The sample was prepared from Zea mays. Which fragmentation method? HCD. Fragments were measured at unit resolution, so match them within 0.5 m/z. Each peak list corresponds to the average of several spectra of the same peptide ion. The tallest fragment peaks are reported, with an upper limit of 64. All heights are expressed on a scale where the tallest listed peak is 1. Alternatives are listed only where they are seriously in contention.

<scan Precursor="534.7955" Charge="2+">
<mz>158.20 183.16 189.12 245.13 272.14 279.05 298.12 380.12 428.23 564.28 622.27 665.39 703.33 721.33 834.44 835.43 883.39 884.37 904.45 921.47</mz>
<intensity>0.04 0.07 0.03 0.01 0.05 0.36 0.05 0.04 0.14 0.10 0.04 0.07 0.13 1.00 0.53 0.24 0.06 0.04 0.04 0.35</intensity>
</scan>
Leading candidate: FSLGTAIGFR
Assignment confidence: 90%
Modified residues: none
Backbone bonds with an ion: 3 of 9
Residues the ladder does not order: G4-R10
Interpreted peaks: y7 at 721.33, y8 at 834.44, y9 at 921.47, y8 M+1 at 835.43, y7-H2O at 703.33, y1-NH3 at 158.20, y9-NH3 at 904.45